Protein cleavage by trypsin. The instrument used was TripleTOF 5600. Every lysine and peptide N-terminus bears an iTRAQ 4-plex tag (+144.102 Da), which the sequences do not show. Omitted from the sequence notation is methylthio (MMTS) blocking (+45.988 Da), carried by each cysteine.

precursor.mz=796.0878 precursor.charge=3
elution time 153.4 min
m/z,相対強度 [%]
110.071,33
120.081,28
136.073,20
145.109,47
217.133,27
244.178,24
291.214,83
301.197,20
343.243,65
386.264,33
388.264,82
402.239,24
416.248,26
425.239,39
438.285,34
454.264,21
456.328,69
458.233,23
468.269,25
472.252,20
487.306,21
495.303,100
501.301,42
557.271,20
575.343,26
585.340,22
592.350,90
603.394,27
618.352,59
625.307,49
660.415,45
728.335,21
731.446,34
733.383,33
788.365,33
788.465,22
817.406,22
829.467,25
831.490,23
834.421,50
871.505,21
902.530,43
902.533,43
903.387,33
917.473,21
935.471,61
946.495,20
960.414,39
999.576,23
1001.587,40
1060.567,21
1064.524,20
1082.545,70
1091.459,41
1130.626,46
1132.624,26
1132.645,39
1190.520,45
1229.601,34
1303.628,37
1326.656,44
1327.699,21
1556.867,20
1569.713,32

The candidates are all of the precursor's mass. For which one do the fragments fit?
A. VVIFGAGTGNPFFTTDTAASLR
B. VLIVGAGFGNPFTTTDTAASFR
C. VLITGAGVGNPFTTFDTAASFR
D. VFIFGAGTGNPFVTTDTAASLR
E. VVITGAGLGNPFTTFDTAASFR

(A)
Matched b and y ions per candidate: 14 for A, 1 for B, 1 for C, 5 for D and 3 for E.

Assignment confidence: firm, 99%
Assignments:
y6	618.352
y7	733.383
y8	834.421
y9	935.471
y10	1082.545
y11	1229.601
y12	1326.656
b1	244.178
b2	343.243
b3	456.328
b4	603.394
b5	660.415
b6	731.446
b7	788.465
b10	1060.567
y8-NH3	817.406
y9-H2O	917.473
y10-H2O	1064.524
b8-H2O	871.505
imm. F	120.081
whole tag	145.109